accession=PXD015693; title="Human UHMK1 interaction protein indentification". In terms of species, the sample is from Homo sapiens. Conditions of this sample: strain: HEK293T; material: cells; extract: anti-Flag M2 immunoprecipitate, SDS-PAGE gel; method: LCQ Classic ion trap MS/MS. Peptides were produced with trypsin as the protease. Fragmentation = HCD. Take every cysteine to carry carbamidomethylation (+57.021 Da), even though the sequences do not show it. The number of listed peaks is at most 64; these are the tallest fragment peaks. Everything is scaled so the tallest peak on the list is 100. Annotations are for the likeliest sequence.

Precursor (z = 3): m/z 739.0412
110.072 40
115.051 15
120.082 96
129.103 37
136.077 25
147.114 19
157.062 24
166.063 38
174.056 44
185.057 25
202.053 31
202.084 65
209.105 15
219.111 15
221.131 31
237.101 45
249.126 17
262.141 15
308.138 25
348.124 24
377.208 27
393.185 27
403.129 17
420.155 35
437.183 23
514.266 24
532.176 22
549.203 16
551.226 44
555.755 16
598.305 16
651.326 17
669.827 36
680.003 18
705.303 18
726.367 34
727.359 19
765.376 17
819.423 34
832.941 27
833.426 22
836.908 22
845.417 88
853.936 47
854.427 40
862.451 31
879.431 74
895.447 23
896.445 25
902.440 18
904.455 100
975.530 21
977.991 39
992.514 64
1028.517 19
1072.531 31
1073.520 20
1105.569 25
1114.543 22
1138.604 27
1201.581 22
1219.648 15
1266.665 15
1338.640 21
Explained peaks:
147.114 y1
262.141 y2
393.185 y3
879.431 y8
992.514 y9
1219.648 y11
832.941 y15(2+)
166.063 b1
237.101 b2
308.138 b3
437.183 b4
551.226 b5
705.303 b7
555.755 b10(2+)
129.103 y1-H2O
209.105 a2
110.072 imm H
136.077 imm Y
Likeliest peptide: (fo)-HAAENPGKYNILGTNTIMDK
Posterior probability: 90%
Bonds covered: 13 of 19; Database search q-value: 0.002; Protein: Heterogeneous nuclear ribonucleoprotein U (HNRNPU, Q00839); Position in protein: 517-536; Measured neutral mass: 2214.102 Da